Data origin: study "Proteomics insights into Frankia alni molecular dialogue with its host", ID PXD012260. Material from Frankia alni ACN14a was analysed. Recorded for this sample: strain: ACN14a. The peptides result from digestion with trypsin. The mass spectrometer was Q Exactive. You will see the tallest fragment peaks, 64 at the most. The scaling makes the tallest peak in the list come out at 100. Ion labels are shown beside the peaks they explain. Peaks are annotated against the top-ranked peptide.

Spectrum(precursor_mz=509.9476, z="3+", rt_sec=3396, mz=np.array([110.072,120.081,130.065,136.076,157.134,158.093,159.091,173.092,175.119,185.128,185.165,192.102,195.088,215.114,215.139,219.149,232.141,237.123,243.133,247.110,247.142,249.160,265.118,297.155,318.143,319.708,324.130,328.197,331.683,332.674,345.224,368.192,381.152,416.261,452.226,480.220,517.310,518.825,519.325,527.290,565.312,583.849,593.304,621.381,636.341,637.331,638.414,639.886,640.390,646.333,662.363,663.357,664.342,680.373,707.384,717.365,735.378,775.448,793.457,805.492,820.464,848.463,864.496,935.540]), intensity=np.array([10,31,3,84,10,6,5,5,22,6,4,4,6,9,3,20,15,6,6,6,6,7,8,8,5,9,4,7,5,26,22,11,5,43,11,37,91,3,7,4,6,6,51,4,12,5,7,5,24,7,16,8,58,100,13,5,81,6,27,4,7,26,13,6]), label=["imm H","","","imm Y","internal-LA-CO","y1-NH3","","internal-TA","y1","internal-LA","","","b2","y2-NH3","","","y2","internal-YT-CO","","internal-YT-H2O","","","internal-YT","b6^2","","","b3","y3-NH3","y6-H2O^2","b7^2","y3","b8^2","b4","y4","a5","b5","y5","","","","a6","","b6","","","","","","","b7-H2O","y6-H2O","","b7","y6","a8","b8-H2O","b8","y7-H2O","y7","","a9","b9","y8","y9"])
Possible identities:
#1 HGEGVLAALYTALGR, probability 0.99
Modified residues: none; Matched intensity: 82%; Bond coverage: 13 of 14; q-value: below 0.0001; Protein: DSBA-like thioredoxin domain-containing protein (FRAAL1861, Q0RPM0); Location: 98-112; Neutral mass: 1526.821 Da; Stretches of unproven order: H1-G2